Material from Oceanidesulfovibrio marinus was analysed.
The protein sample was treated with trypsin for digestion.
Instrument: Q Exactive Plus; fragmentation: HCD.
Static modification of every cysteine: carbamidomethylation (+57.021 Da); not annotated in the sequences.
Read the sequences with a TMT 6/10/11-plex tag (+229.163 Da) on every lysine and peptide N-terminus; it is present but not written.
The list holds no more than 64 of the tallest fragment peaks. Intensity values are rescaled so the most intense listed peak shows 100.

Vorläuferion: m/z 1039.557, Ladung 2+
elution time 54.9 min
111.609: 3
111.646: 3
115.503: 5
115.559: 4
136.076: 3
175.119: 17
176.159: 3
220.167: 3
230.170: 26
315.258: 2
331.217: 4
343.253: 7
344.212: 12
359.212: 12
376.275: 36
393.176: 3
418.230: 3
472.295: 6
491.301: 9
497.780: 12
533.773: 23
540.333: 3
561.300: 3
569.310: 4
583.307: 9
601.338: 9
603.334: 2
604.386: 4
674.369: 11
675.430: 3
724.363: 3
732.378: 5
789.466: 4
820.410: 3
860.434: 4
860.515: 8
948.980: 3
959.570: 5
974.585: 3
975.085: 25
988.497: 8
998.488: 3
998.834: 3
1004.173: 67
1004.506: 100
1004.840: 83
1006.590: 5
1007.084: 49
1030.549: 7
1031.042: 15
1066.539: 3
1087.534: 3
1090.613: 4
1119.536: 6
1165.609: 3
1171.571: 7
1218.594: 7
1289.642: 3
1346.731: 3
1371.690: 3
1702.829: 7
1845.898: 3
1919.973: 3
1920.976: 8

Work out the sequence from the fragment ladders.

The 2+ precursor at m/z 1039.557 corresponds to a neutral mass of 2077.099 Da.

y series | from C-terminus | start H2O + H+ (19.018):
y1 376.275: +357.257 = K(+229.16)
y2 491.301: +115.026 = D
y3 604.386: +113.085 = L/I
y5 789.466: +185.080 = a gap that may be A + N, or G + Q (this step gives no order)
y7 959.570: +170.104 = a gap that may be A + V, or G + L/I (this step gives no order)
y8 1090.613: +131.043 = M
y10 1346.731: +256.118 = a gap consistent with Q + Q
Last y -> MH+ (whole peptide): 731.38 = residues left unassigned

For the b series, read from the N-terminus and start from a proton (1.007):
b1 343.253: +342.246 = L/I with the terminal +229.16
b2 472.295: +129.042 = E
b3 601.338: +129.043 = E
b4 732.378: +131.040 = M
b5 860.434: +128.056 = Q
b6 988.497: +128.063 = Q
b7 1119.536: +131.039 = M
b8 1218.594: +99.058 = V
b9 1289.642: +71.048 = A
b 1702.829: +413.187 = residues left unassigned
Step from the final b ion to the whole peptide (MH+ - H2O): 357.27 = K(+229.16)

These steps get as far as LEEMQQMVA[185.080]LDK, leaving the gaps open. L is written for L/I.

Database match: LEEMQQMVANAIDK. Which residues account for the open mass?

Gap 185.080 -> NA (185.080)
The whole peptide comes to 2077.095 Da, against 2077.099 measured.

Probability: 0.99
Peaks accounted for:
* 230.170 = intact tag
* 315.258 = a1+
* 343.253 = b1+
* 376.275 = y1+
* 472.295 = b2+
* 491.301 = y2+
* 601.338 = b3+
* 604.386 = y3+
* 732.378 = b4+
* 789.466 = y5+
* 860.434 = b5+
* 959.570 = y7+
* 988.497 = b6+
* 1030.549 = p-H2O++
* 1031.042 = p-NH3++
* 1090.613 = y8+
* 1119.536 = b7+
* 1218.594 = b8+
* 1289.642 = b9+
* 1346.731 = y10+
* 1702.829 = b13+